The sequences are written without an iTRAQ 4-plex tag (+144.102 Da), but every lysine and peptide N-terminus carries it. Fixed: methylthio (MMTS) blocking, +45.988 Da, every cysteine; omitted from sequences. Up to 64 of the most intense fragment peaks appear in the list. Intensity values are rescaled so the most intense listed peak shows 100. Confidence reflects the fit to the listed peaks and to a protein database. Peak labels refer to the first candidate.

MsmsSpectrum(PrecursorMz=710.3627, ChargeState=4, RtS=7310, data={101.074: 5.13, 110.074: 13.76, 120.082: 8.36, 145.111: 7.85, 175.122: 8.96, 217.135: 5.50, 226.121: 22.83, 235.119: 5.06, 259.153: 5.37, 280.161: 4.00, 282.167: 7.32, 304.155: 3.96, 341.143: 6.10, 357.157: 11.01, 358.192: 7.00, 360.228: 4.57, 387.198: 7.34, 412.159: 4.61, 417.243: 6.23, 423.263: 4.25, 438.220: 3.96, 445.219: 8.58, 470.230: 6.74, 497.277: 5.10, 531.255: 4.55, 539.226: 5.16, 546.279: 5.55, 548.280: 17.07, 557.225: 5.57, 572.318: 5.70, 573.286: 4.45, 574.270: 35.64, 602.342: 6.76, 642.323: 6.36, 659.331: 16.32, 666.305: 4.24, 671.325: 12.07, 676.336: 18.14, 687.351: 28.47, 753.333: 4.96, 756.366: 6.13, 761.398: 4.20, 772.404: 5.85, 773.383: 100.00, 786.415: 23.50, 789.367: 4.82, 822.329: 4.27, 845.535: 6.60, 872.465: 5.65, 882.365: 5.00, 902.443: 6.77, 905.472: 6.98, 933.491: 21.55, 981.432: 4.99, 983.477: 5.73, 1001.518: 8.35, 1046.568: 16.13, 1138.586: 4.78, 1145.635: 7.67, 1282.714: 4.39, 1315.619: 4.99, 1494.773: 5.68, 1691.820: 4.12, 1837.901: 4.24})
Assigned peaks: 304.16 y2 +ER, 417.24 y3 +I, 548.28 y4 +M, 676.34 y5 +Q, 773.38 y6 +P, 387.20 y6²⁺, 872.47 y7 +V, 282.17 b1 +H, 574.27 b3 +YE, 687.35 b4 +I, 786.42 b5 +V, 933.49 b6 +F, 1046.57 b7 +L, 1145.64 b8 +V, 1494.77 b11 +HPD, 531.26 y4-NH3, 756.37 y6-NH3, 983.48 y8-NH3, 546.28 a3, 341.14 int(PDQ), 357.16 int(PQM), 360.23 int(IVF), 120.08 imm(F)
Proposed sequence: HYEIVFLVHPDQSEQVPQMIER [99%]
Molecular formula: C125[13C]3H196N33[15N]O37S; Intensity explained: 57%; Cleavages seen: 14 of 21; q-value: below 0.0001; Source protein: Small ribosomal subunit protein bS6 (rpsF, B5EPA0); Species: Acidithiobacillus ferrooxidans; Precursor neutral mass: 2837.422 Da; Order not shown by the fragments: Y2-E3, H9-D11, Q12-Q15, E21-R22

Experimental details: Sample source (organism): Acidithiobacillus ferrooxidans ATCC 53993. The sample: strain: ATCC 53993; material: cells; itraq mix: control (114), adapted to 100 mM CdSO4 (115), 60 min shock in 75 mM CdSO4 (116). The proteins underwent trypsin digestion. Mass spectrometer: TripleTOF 5600.